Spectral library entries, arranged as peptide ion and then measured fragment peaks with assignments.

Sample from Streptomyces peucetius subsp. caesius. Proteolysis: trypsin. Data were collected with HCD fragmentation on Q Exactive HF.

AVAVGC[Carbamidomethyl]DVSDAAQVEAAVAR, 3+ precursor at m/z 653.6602
(136.076,55)
(143.118,694) = a2
(171.113,563) = b2
(175.119,239) = y1
(177.103,397)
(183.113,84)
(185.164,63)
(197.129,106)
(200.104,127) = int. AQ
(201.087,68) = int. EA
(201.124,127)
(227.765,53)
(231.148,144)
(242.076,56)
(242.150,541) = b3
(246.156,283) = y2
(248.161,90)
(258.108,69) = int. DAA
(276.171,478)
(289.538,55)
(300.154,108) = int. VEA
(301.504,159)
(304.167,126)
(313.223,94) = a4
(328.200,66) = y3-17
(333.086,196) = int. GC[Carbamidomethyl]D
(341.217,63) = b4
(343.410,51)
(345.225,177) = y3
(371.193,120) = int. VEAA
(413.234,101) = y8-18^2
(416.267,273) = y4
(416.315,52)
(432.157,87) = int. VGC[Carbamidomethyl]D
(487.299,625) = y5
(503.190,90)
(598.334,79) = y6-18
(602.257,58)
(616.343,1000) = y6
(673.292,165) = b7
(715.276,77)
(715.409,623) = y7
(723.362,116)
(745.397,64)
(772.370,104) = b8
(816.400,495)
(825.447,96) = y8-18
(826.449,188) = y8-17
(843.472,324) = y8
(914.500,132) = y9
(974.421,121) = b10
(975.411,68)
(1002.462,192)
(1045.441,79)
(1048.544,63)
(1102.558,69)
(1187.591,161) = y12
Chance of being right: 99%

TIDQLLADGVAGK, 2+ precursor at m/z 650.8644
(101.071,148) = imm(Q)
(102.055,30)
(104.053,35)
(110.072,115)
(113.071,38)
(115.087,30)
(120.081,185)
(129.066,27) = int. AG
(129.102,214) = y1-18
(130.065,64)
(130.087,60) = y1-17
(133.061,50)
(136.076,160)
(142.123,44)
(143.118,97) = int. VA-28
(147.113,75) = y1
(157.134,41) = int. LA-28
(158.092,50)
(159.092,88)
(170.060,29)
(171.113,42) = int. VA
(175.119,182)
(183.112,27)
(185.128,30) = int. LA
(185.165,126)
(186.087,28)
(186.124,44) = y2-18
(187.144,1000) = a2
(197.129,31) = b2-18
(200.141,27)
(201.124,28)
(204.135,111) = y2
(213.160,54)
(215.139,189) = b2
(224.655,60)
(226.118,28)
(233.165,51)
(242.147,26)
(244.093,208) = int. DQ
(255.149,38)
(272.174,98)
(275.172,184) = y3
(301.525,27)
(304.162,70)
(312.157,32) = b3-18
(315.169,28)
(330.167,52) = b3
(357.178,135) = int. IDQ
(431.261,140) = y5
(440.217,53) = b4-18
(456.246,38)
(458.224,27) = b4
(470.259,40) = int. IDQL
(546.287,118) = y6
(617.325,188) = y7
(730.413,215) = y8
(731.405,67)
(843.495,113) = y9
(897.468,31)
(954.525,27) = y10-17
(971.552,35) = y10
(1002.550,32)
(1086.582,124) = y11
(1101.576,32)
Chance of being right: 90%

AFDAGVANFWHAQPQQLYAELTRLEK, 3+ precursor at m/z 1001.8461
(209.103,118) = int. HA
(219.114,426) = b2
(226.119,341) = int. QP
(228.135,370) = int. AGV
(244.093,222) = int. DAG
(263.102,343) = int. FD
(268.165,238)
(299.172,116) = int. AGVA
(301.509,259)
(315.129,209)
(324.146,115) = int. WH
(334.140,988) = b3
(337.159,187) = int. HAQ
(346.139,130)
(354.178,370) = int. QPQ
(357.176,208)
(391.161,128) = int. FDAG
(414.197,163)
(428.214,166)
(459.225,136)
(462.195,299) = b5
(467.259,149) = int. PQQL
(516.244,117)
(533.268,124) = a6
(561.267,204) = b6
(646.386,167) = y5
(656.294,196)
(727.329,182)
(759.466,173) = y6
(784.354,152)
(794.931,226) = y13^2
(855.392,312)
(883.429,156)
(886.487,120)
(888.518,296) = y7
(900.469,166)
(959.551,591) = y8
(960.537,164)
(963.012,208) = y16^2
(994.507,118)
(1011.477,143)
(1013.552,126)
(1056.551,154)
(1122.615,778) = y9
(1186.607,190) = y19^2
(1197.538,161)
(1213.617,151) = y20-17^2
(1222.131,319) = y20^2
(1227.647,116)
(1235.695,369) = y10
(1272.155,120)
(1300.167,213) = y22^2
(1313.693,170)
(1363.766,257) = y11
(1364.736,170)
(1415.637,295) = b13
(1442.765,114)
(1460.775,113)
(1571.813,151) = y13-17
(1572.852,130)
(1588.870,1000) = y13
(1716.916,214) = y14
(1787.951,369) = y15
(1925.004,153) = y16
Chance of being right: 99%

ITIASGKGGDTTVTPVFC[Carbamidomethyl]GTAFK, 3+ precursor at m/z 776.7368
(169.134,351)
(183.150,296)
(185.129,165) = int. IA
(186.124,66) = int. GK
(187.144,320) = a2
(197.128,398) = b2-18
(199.107,98) = int. TP
(201.124,96) = int. TV
(211.144,109)
(215.139,387) = b2
(218.150,118)
(226.156,73)
(227.103,63)
(230.150,717)
(258.145,125)
(294.181,76) = y2
(298.175,58) = int. VTP
(301.531,62)
(310.214,222) = b3-18
(326.172,273)
(344.196,72) = int. PVF
(365.218,79) = y3
(399.258,96) = b4
(448.165,60)
(448.241,114)
(513.758,185) = y9^2
(519.196,68)
(523.288,181) = y5
(533.780,99)
(542.785,84) = b12-18^2
(604.261,102)
(617.290,70)
(661.290,59)
(683.316,208) = y6
(686.311,114)
(704.325,69)
(715.331,82)
(732.354,69)
(733.343,122)
(749.359,92)
(757.348,57)
(778.392,63)
(804.436,69)
(817.404,59)
(830.386,515) = y7
(870.431,59)
(874.429,64)
(875.464,68)
(881.406,66)
(886.421,119)
(888.429,60)
(900.472,73) = b10
(929.459,220) = y8
(939.539,109)
(983.499,67)
(1026.508,1000) = y9
(1043.530,88)
(1066.545,63)
(1084.565,211) = b12-18
(1085.553,130) = b12-17
(1102.580,154) = b12
(1127.560,307) = y10
(1200.652,153)
(1201.658,154) = b13
Chance of being right: 99%

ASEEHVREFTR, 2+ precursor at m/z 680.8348
(97.375,89)
(102.055,134) = imm(E)
(103.632,82)
(110.072,325) = imm(H)
(112.087,147) = imm(R-17)
(113.071,132)
(115.087,166)
(120.081,91) = imm(F)
(129.102,355)
(141.066,136) = b2-18
(158.093,104) = y1-17
(159.076,126) = b2
(170.200,104)
(170.216,95)
(174.365,90)
(175.119,981) = y1
(185.294,81)
(215.139,99)
(224.282,439)
(267.109,113) = int. EH
(270.108,116) = b3-18
(276.167,80) = y2
(301.502,212)
(423.235,268) = y3
(444.284,148)
(459.824,81)
(464.244,207) = y7-17^2
(472.758,649) = y7^2
(499.280,173)
(499.780,223)
(519.760,132)
(526.225,168) = a5
(534.266,107) = y4-18
(537.280,577) = y8^2
(552.275,285) = y4
(554.221,236) = b5
(593.285,131) = y9-17^2
(636.284,86)
(648.342,202)
(650.811,117)
(653.294,165) = b6
(658.829,232)
(663.313,182)
(671.829,773) = precursor-18^2
(672.324,1000) = precursor-17^2
(691.355,253) = y5-17
(790.421,234) = y6-17
(910.443,112) = a8
(927.489,171) = y7-17
(938.438,188) = b8
(1025.499,83)
(1158.552,136) = a10
(1186.557,200) = b10
(1204.567,176)
(1289.797,115)
(1373.964,103)
Chance of being right: 99%